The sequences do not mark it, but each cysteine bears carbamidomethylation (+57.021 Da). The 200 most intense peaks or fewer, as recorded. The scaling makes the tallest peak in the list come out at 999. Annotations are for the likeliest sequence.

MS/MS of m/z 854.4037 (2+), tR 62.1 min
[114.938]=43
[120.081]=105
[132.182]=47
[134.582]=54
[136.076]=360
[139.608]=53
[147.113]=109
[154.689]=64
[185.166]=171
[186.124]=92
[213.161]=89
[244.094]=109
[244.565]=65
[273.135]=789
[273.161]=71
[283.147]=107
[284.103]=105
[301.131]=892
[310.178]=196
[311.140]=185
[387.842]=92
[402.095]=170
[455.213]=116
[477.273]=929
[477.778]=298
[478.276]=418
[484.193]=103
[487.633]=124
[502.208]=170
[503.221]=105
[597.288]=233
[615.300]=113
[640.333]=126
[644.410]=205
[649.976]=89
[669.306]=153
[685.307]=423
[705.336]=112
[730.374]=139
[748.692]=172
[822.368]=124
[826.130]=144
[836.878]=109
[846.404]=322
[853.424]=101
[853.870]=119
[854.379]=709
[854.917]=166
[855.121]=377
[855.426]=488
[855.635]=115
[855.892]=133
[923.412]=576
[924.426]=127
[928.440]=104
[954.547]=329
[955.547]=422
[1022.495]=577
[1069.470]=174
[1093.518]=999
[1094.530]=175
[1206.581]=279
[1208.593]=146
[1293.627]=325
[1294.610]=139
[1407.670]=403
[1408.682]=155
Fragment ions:
y6: 685.307
y7: 822.368
y8: 923.412
y9: 1022.495
y10: 1093.518
y11: 1206.581
y12: 1293.627
y13: 1407.670
b2: 301.131
b4: 502.208
b5: 615.300
b2-17: 284.103
b4-18: 484.193
b5-18: 597.288
b6-17: 669.306
a2: 273.135
immonium F: 120.081
immonium Y: 136.076
y10 iso1: 1094.530
y13 iso1: 1408.682
Proposed peptide: NWNSLAVTHPGYMAF
Assignment confidence: almost certain
Alternatives: none
Calculated monoisotopic mass: 1706.7875 Da | Mass error: +3.1 ppm | Bonds covered: 8 of 14 | Organism: Homo sapiens

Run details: Species: Homo sapiens. The data were collected using HCD fragmentation.